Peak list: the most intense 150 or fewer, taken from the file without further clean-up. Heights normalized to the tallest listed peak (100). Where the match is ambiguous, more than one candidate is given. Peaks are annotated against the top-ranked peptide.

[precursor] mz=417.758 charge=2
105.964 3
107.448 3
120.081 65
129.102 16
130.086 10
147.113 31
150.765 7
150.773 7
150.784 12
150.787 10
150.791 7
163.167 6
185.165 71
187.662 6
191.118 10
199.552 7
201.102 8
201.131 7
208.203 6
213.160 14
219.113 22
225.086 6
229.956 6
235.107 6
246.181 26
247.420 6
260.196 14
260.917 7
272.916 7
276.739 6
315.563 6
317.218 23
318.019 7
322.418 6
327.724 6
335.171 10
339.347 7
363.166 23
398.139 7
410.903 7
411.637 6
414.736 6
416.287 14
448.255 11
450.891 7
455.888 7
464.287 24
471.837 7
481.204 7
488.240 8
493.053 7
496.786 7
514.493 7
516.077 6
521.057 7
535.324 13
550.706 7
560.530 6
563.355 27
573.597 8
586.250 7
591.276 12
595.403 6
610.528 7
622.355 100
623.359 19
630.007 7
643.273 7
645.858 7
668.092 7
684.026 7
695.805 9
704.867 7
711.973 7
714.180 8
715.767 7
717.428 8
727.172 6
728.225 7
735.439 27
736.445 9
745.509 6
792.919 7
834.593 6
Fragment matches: 147.113 y(1) +K | 260.196 y(2) +I | 317.218 y(3) +G | 464.287 y(4) +F | 535.324 y(5) +A | 622.355 y(6) +S | 735.439 y(7) +L | 213.160 b(2) +VL | 129.102 y(1)-H2O | 130.086 y(1)-NH3 | 717.428 y(7)-H2O | 185.165 a(2) | 191.118 int. AF-CO | 219.113 int. AF | 363.166 int. SAFG | 120.081 imm. F | 623.359 y(6)+i | 736.445 y(7)+i
Rank 1: VLSAFGIK (confident)
Modified residues: none | Monoisotopic mass: 833.5011 Da | Explained intensity: 49% | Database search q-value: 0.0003 | Taxon: Chlamydomonas reinhardtii | Neutral mass: 833.501 Da

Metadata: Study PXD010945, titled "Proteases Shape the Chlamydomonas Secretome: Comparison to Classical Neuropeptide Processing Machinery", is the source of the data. Taxonomy: Chlamydomonas reinhardtii. Experimental condition: material: soluble secretome of mating gametes; extract: SDS-PAGE gel slice, tryptic digest. Enzyme: trypsin. Instrument for these spectra: Orbitrap Fusion.